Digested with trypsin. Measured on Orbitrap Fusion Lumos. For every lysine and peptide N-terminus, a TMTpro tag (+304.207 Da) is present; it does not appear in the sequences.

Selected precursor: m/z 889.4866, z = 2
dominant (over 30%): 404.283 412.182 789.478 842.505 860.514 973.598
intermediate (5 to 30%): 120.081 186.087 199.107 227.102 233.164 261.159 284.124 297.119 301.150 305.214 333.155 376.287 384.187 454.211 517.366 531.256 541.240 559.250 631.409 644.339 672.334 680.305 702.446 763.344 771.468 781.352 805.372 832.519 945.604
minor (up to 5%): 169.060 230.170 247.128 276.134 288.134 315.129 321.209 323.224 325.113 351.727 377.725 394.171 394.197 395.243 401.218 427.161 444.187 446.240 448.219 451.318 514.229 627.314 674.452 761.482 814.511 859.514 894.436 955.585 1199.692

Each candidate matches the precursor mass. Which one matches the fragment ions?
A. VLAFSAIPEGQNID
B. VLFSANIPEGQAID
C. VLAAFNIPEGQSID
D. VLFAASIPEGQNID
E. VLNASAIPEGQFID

E
Tally of matched b and y ions: 3 for A, 3 for B, 3 for C, 3 for D and 11 for E.

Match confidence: high, 99%
Ions assigned: b6 860.514; b7 973.598; int PEGQ 412.182; b5 789.478; b6-H2O 842.505; b1 404.283; int PE 227.102; b5-H2O 771.468; int PEGQF 559.250; b4 702.446; b3 631.409; int PEG 284.124; b2 517.366; imm F 120.081; y7 805.372; int FI-CO 233.164; int GQF 333.155; a7 945.604; a6 832.519; a1 376.287; int NA 186.087; int PEGQFI 672.334; int PE-CO 199.107; int FI 261.159; cleaved tag 305.214; int EGQ-H2O 297.119; int QF 276.134; a5 761.482; int EGQ 315.129; a4 674.452; y2 247.128; int GQFI 446.240; b7-H2O 955.585; b9 1199.692; y3 394.197